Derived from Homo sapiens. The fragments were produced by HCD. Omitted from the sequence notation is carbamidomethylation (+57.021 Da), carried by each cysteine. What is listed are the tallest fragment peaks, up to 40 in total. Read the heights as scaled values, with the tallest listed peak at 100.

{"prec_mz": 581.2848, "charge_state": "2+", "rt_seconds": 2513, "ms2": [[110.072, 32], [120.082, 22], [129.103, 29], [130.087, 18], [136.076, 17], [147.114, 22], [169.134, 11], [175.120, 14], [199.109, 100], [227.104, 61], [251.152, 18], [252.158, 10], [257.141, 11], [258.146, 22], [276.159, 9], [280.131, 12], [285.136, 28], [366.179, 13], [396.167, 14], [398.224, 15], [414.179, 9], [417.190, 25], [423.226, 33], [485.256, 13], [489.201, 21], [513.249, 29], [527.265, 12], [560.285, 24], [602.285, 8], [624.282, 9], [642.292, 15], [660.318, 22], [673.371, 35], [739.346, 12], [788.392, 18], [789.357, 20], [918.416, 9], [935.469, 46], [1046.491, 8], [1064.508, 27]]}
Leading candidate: PEFDLHFEK (confidence 0.99)
Error: +4.1 ppm
Matched intensity: 80%
Cleavages seen: 8 of 8
Source protein: Exocyst complex component 1 (EXOC1, Q9NV70)
Residues: 88-96
Taxon: Homo sapiens
Observed mass: 1160.555 Da
Order not shown by the fragments: none
Identified fragments: 147.114 (y1); 276.159 (y2); 423.226 (y3); 560.285 (y4); 673.371 (y5); 788.392 (y6); 935.469 (y7); 1064.508 (y8); 227.104 (b2); 489.201 (b4); 602.285 (b5); 739.346 (b6); 129.103 (y1-H2O); 130.087 (y1-NH3); 258.146 (y2-H2O); 1046.491 (y8-H2O); 199.109 (a2); 251.152 (internal-LH); 257.141 (internal-HF-CO); 285.136 (internal-HF); 366.179 (internal-DLH); 396.167 (internal-HFE-H2O); 398.224 (internal-LHF); 414.179 (internal-HFE); 513.249 (internal-FDLH); 527.265 (internal-LHFE); 110.072 (immonium H); 120.082 (immonium F)